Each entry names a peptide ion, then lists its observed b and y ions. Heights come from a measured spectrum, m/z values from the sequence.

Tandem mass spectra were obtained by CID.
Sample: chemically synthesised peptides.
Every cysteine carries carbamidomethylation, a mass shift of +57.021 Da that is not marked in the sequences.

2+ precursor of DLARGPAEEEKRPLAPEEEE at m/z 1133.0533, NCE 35
(406.146;1) (y3)
(456.257;3) (b4)
(513.278;1) (b5)
(535.188;1) (y4)
(599.309;1) (y10++)
(610.331;1) (b6)
(632.241;6) (y5)
(676.849;1) (b12++)
(681.368;2) (b7)
(703.278;3) (y6)
(725.376;1) (b13++)
(728.352;1) (y12++)
(781.918;1) (b14++)
(792.873;1) (y13++)
(810.410;8) (b8)
(816.362;1) (y7)
(817.436;5) (b15++)
(828.392;1) (y14++)
(865.963;1) (b16++)
(876.918;1) (y15++)
(905.429;2) (y16++)
(913.415;6) (y8)
(930.484;16) (b17++)
(939.453;8) (b9)
(983.479;3) (y17++)
(995.005;14) (b18++)
(1018.998;5) (y18++)
(1059.527;21) (b19++)
(1068.496;34) (b10)
(1069.516;10) (y9)
(1075.540;100) (y19++)
(1196.591;4) (b11)
(1197.611;26) (y10)
(1326.654;8) (y11)
(1352.692;4) (b12)
(1449.745;1) (b13)
(1455.696;9) (y12)
(1562.828;1) (b14)
(1584.739;1) (y13)
(1633.866;1) (b15)
(1655.776;1) (y14)
(1730.918;1) (b16)
(1752.829;3) (y15)
(1809.850;8) (y16)

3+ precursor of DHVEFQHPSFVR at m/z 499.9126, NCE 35
(175.119;2) (y1)
(211.132;1) (y3++)
(241.106;1) (b4++)
(253.093;34) (b2)
(274.187;1) (y2)
(303.174;27) (y5++)
(352.162;15) (b3)
(371.703;7) (y6++)
(378.669;2) (b6++)
(421.256;5) (y3)
(435.733;3) (y7++)
(447.199;29) (b7++)
(481.204;19) (b4)
(508.288;9) (y4)
(509.267;8) (y8++)
(539.241;1) (b9++)
(573.788;39) (y9++)
(605.341;66) (y5)
(612.775;1) (b10++)
(623.322;100) (y10++)
(628.273;3) (b5)
(662.309;2) (b11++)
(742.399;9) (y6)
(756.331;16) (b6)
(870.458;1) (y7)
(893.390;8) (b7)
(1017.526;1) (y8)

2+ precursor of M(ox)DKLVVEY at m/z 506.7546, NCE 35
(182.081;53) (y1)
(263.070;2) (b2)
(302.162;2) (b5++)
(311.124;19) (y2)
(351.696;6) (b6++)
(391.165;4) (b3)
(410.192;20) (y3)
(416.218;59) (b7++)
(433.237;1) (y7++)
(603.317;34) (b5)
(622.345;2) (y5)
(702.385;74) (b6)
(750.440;2) (y6)
(831.428;100) (b7)
(865.467;1) (y7)